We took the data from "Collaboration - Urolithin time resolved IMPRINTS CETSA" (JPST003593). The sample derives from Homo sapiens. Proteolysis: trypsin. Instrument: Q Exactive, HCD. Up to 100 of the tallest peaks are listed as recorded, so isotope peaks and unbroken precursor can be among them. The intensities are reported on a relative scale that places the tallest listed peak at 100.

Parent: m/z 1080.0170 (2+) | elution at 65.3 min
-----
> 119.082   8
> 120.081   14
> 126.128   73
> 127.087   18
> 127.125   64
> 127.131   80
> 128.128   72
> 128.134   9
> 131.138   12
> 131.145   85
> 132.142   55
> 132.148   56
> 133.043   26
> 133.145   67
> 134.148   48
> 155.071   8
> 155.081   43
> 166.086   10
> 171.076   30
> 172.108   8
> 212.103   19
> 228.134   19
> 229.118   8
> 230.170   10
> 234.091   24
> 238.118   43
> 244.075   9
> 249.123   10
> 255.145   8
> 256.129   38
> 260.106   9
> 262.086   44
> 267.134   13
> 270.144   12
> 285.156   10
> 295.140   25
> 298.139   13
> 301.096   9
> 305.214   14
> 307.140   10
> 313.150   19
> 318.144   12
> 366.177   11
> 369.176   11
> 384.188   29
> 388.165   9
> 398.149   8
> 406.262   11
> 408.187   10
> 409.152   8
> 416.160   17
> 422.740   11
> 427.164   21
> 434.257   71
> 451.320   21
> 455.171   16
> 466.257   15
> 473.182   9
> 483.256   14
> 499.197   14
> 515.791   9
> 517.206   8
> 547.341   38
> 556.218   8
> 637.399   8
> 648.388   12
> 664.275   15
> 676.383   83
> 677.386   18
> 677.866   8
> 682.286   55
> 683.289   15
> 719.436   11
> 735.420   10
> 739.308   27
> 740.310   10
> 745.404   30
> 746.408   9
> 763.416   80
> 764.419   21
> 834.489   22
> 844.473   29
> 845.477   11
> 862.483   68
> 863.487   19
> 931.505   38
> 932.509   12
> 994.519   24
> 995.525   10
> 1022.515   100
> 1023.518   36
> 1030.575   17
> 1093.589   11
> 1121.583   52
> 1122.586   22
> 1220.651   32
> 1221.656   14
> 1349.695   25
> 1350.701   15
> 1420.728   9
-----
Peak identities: 166.09 [y(1) +F], 267.13 [y(2) +T], 427.16 [y(3) +C[Carbamidomethyl]], 682.29 [y(6) +PGT], 739.31 [y(7) +G], 434.26 [b(1) +[TMTpro]-E], 547.34 [b(2) +L], 676.38 [b(3) +E], 763.42 [b(4) +S], 862.48 [b(5) +V], 1022.52 [b(6) +C[Carbamidomethyl]], 1121.58 [b(7) +V], 1220.65 [b(8) +V], 1349.70 [b(9) +E], 1420.73 [b(10) +A], 249.12 [y(2)-18], 409.15 [y(3)-18], 664.28 [y(6)-18], 745.40 [b(4)-18], 844.47 [b(5)-18], 406.26 [a(1)], 648.39 [a(3)], 735.42 [a(4)], 834.49 [a(5)], 994.52 [a(6)], 1093.59 [a(7)], 127.09 [int GP-28], 155.08 [int GP], 212.10 [int GPG], 229.12 [int VE], 234.09 [int TC[Carbamidomethyl]-28], 238.12 [int PGT-18], 244.08 [int TC[Carbamidomethyl]-18], 256.13 [int PGT], 260.11 [int VC[Carbamidomethyl]], 262.09 [int TC[Carbamidomethyl]], 313.15 [int GPGT], 416.16 [int PGTC[Carbamidomethyl]], 517.21 [int PGTC[Carbamidomethyl]T], 120.08 [immonium F], 133.04 [immonium C(cam)], 305.21 [whole tag], 126.13 [reporter ion], 127.13 [reporter ion], 127.13 [reporter ion], 128.13 [reporter ion], 128.13 [reporter ion], 131.14 [reporter ion], 131.15 [reporter ion], 132.14 [reporter ion], 132.15 [reporter ion], 133.15 [reporter ion], 134.15 [reporter ion], 677.39 [b(3) M+1], 683.29 [y(6) M+1], 740.31 [y(7) M+1], 746.41 [b(4)-18 M+1], 764.42 [b(4) M+1], 845.48 [b(5)-18 M+1], 863.49 [b(5) M+1], 995.53 [a(6) M+1], 1023.52 [b(6) M+1], 1122.59 [b(7) M+1], 1221.66 [b(8) M+1], 1350.70 [b(9) M+1]
Call: [TMTpro]-ELESVC[Carbamidomethyl]VVEAGPGTC[Carbamidomethyl]TF
Confidence in the match: high
Modified residues: a TMTpro tag on the N-terminus, carbamidomethylation on C6 and carbamidomethylation on C15 | Calculated monoisotopic mass: 2158.0247 Da | Mass error: -2.4 ppm | Share of listed intensity explained: 81% | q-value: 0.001 | Taxon: Homo sapiens | Precursor neutral mass: 2158.019 Da | Residues whose order the peaks leave open: P12-T14